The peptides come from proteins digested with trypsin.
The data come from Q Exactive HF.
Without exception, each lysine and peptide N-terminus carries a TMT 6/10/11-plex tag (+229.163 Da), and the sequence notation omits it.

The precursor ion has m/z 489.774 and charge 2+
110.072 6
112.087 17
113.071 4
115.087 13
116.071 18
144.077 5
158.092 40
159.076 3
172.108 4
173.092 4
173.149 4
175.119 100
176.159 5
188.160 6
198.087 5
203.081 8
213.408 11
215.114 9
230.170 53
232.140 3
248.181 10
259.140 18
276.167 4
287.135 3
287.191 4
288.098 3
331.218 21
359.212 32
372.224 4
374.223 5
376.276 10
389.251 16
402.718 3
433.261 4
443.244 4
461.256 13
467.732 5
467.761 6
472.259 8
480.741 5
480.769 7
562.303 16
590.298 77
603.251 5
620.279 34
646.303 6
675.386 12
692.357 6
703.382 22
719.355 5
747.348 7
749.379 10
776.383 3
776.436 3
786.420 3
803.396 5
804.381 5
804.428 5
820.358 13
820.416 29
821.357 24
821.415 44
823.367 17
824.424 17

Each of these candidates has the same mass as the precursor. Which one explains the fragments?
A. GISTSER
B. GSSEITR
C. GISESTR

It is B, GSSEITR.

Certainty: very strong
Assignments: [(112.09, "R-NH3 immonium"), (158.09, "y1-NH3+"), (175.12, "y1+"), (230.17, "cleaved tag"), (259.14, "y2-NH3+"), (276.17, "y2+"), (287.19, "b1+"), (372.22, "y3-NH3+"), (374.22, "b2+"), (389.25, "y3+"), (433.26, "a3+"), (443.24, "b3-H2O+"), (461.26, "b3+"), (480.77, "p-H2O++"), (562.30, "a4+"), (590.30, "b4+"), (675.39, "a5+"), (692.36, "y6+"), (703.38, "b5+"), (776.44, "a6+"), (786.42, "b6-H2O+"), (804.43, "b6+")]